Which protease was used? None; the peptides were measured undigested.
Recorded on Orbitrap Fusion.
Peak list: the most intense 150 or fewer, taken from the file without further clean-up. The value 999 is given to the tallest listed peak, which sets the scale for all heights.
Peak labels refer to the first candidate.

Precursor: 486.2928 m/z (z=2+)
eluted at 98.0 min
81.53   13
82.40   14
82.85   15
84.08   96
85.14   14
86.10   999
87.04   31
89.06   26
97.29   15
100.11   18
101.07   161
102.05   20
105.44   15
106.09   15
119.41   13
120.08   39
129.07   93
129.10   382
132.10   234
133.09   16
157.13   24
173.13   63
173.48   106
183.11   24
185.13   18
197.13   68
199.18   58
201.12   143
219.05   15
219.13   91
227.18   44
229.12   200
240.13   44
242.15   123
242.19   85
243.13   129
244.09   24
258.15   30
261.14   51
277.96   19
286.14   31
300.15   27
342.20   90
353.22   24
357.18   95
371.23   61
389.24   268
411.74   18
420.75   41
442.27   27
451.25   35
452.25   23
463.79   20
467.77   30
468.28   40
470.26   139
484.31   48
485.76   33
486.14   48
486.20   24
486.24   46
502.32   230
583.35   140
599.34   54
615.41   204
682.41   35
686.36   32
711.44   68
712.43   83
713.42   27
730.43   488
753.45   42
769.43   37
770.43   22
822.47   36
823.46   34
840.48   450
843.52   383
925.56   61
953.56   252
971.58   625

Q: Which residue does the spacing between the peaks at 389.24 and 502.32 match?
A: Taking the difference yields 113.08, in agreement with leucine or isoleucine (L/I), residue mass 113.08.

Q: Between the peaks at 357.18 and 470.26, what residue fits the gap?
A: A difference of 113.08 is observed; it matches leucine or isoleucine (L/I), residue mass 113.08.

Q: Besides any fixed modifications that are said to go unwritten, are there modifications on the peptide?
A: The answer is no.

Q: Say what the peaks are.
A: y1+ 132.10 | y2+ 261.14 | y3+ 389.24 | y4+ 502.32 | y5+ 615.41 | y6+ 730.43 | y7+ 843.52 | b2+ 129.07 | b3+ 242.15 | b4+ 357.18 | b5+ 470.26 | b6+ 583.35 | b7+ 711.44 | b8+ 840.48 | b8++ 420.75 | y2-H2O+ 243.13 | y3-H2O+ 371.23 | y4-H2O+ 484.31 | y6-H2O+ 712.43 | b8-H2O+ 822.47 | b8-H2O++ 411.74 | a2+ 101.07 | a5+ 442.27 | precursor+ 971.58 | int. AL-CO 157.13 | int. AL 185.13 | int. LL-CO 199.18 | int. LD-CO 201.12 | int. LL 227.18 | int. LD 229.12 | int. KE-H2O 240.13 | int. LK 242.19 | int. KE 258.15 | int. ALD 300.15 | int. LDL 342.20 | K-NH3 immonium 84.08 | L/I immonium 86.10 | E immonium 102.05

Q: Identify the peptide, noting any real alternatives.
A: GALDLLKEL
Match confidence: near certain